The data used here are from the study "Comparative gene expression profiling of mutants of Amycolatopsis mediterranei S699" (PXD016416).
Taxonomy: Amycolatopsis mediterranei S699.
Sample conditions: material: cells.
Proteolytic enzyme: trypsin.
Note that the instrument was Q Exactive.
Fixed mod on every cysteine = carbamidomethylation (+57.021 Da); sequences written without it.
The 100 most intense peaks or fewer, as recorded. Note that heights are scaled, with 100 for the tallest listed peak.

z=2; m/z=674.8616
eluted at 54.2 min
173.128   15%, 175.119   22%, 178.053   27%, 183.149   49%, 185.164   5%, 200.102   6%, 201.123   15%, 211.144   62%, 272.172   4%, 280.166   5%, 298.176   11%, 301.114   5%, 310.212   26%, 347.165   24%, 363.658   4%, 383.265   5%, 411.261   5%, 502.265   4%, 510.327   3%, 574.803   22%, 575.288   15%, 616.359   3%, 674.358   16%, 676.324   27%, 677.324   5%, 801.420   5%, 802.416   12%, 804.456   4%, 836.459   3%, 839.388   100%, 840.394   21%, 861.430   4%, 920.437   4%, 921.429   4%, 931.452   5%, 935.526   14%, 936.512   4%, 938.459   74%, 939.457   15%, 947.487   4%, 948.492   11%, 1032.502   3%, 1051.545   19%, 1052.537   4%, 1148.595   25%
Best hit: LSPLVYTLDGDR (confidence 0.99)
Chemical formula: C60H97N15O20
Precursor error: +3.9 ppm
Intensity explained: 75%
Backbone bonds with an ion: 7 of 11
From protein: Nitroreductase family deazaflavin-dependent oxidoreductase (RAM_42925, A0A9R0P642)
Position in protein: 49-60
Organism: Amycolatopsis mediterranei
Residues whose order the peaks leave open: L1-S2, Y6-T7, L8-D9, G10-D11
Fragment annotation:
ion	m/z
y7	839.388
y8	938.459
int. PL	211.144
int. PL-CO	183.149
int. PLV	310.212
y10	1148.595
y3	347.165
y10++	574.803
y1	175.119
y7 isotope	840.394
y9	1051.545
y5	575.288
b2	201.123
y8 isotope	939.457
a2	173.128
b3	298.176
a4	383.265
b4	411.261
b3-H2O	280.166
y8-H2O	920.437
y8-NH3	921.429
b5	510.327